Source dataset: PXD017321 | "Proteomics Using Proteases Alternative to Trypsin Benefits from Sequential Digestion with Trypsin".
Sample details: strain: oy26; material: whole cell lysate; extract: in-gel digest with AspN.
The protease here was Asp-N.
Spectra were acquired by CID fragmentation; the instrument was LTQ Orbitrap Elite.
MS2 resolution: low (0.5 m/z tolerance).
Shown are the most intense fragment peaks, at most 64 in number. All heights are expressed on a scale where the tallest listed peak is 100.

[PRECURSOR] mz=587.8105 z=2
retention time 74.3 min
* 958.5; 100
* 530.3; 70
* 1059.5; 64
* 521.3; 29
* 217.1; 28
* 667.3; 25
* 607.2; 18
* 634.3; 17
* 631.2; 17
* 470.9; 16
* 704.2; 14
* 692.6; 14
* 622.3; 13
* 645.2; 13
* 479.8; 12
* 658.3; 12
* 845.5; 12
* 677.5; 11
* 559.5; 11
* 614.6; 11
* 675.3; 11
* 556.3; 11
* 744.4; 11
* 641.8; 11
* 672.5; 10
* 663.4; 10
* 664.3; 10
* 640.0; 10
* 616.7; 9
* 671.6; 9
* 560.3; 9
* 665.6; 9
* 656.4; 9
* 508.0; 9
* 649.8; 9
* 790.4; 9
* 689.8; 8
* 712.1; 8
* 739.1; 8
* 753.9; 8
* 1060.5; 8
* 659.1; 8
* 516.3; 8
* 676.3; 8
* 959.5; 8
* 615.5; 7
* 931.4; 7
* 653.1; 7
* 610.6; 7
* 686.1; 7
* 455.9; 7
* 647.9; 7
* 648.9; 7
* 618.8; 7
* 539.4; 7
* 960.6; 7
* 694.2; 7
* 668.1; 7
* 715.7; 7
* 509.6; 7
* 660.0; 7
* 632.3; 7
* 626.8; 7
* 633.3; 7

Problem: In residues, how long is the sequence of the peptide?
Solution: It contains 11 residues.

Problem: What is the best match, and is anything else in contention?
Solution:
#1 DVGIKC[Carbamidomethyl]ATITP, 0.90
#2 VDGIKC[Carbamidomethyl]ATITP, 0.10

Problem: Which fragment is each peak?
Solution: 217.1: y2 | 530.3: y10^2+ or b10^2+ | 744.4: b7 | 790.4: y7 | 845.5: b8 | 958.5: b9 | 959.5: b9 iso1 | 1059.5: y10 | 1060.5: y10 iso1